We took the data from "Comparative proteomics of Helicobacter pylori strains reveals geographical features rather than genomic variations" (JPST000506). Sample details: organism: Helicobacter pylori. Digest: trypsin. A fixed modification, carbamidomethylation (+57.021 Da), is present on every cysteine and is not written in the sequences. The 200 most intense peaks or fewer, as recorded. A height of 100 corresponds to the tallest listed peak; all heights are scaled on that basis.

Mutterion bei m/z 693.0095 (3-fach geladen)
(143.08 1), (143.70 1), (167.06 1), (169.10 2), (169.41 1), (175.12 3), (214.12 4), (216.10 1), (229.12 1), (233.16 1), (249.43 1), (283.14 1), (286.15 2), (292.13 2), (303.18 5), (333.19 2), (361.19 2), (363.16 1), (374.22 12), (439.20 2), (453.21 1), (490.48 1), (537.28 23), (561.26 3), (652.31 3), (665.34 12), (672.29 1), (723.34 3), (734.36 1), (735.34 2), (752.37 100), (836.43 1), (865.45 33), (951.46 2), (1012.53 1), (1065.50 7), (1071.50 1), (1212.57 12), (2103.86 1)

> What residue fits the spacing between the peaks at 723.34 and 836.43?
The gap equals 113.09 and corresponds to leucine or isoleucine (L/I), which has a residue mass of 113.08.

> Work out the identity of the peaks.
175.12 = y1 +R; 303.18 = y2 +Q; 374.22 = y3 +A; 537.28 = y4 +Y; 665.34 = y5 +Q; 752.37 = y6 +S; 865.45 = y7 +I; 1012.53 = y8 +F; 143.08 = b2 +AA; 214.12 = b3 +A; 361.19 = b4 +F; 652.31 = b6 +YQ; 723.34 = b7 +A; 836.43 = b8 +L; 951.46 = b9 +D; 1065.50 = b10 +N; 1212.57 = b11 +F; 286.15 = y2-17; 734.36 = y6-18; 735.34 = y6-17; 333.19 = a4; 216.10 = int(SQ); 229.12 = int(LD); 292.13 = int(YQ); 363.16 = int(YQA); 439.20 = int(FYQ); 453.21 = int(AAFY)

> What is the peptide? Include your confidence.
AAAFYQALDNFISQYAQR (prob. 0.99)

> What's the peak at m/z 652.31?
Peak at m/z 652.31, assigned b6: the first 6 residues (AAAFYQ), charge 1+.

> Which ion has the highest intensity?
For m/z 752.37, the assignment is y6: the last 6 residues (SQYAQR), charge 1+.